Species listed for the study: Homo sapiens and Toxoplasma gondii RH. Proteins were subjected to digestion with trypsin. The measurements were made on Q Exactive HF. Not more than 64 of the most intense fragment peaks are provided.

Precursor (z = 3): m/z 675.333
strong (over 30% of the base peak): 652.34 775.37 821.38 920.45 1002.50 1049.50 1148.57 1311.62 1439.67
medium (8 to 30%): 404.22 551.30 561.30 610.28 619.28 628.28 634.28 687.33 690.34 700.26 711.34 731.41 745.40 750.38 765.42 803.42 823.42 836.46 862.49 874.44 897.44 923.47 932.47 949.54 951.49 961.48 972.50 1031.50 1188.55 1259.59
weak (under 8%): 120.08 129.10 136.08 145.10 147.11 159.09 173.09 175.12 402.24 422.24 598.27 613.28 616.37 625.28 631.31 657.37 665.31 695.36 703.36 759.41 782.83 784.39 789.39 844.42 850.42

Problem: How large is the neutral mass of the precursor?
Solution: Multiplying (m/z − 1.00728) by 3 gives a neutral mass of 2022.977 Da.

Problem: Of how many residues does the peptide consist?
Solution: Its length is 17 residues.

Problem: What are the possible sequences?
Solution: TAANVQQYVEVMEEERK
ID confidence: 99%

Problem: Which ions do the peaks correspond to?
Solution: [(129.10, "y1-H2O"), (136.08, "imm Y"), (145.10, "a2"), (147.11, "y1"), (173.09, "b2"), (561.30, "y4"), (690.34, "y5"), (711.34, "y11-H2O^2"), (775.37, "y12-H2O^2"), (784.39, "y12^2"), (821.38, "y6"), (920.45, "y7"), (1031.50, "y8-H2O"), (1049.50, "y8"), (1148.57, "y9"), (1311.62, "y10"), (1439.67, "y11")]

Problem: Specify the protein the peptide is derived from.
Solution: RNA helicase (BN1205_052310, V4Z819, Toxoplasma gondii), residues 1232 to 1248.

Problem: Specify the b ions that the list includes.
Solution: b2.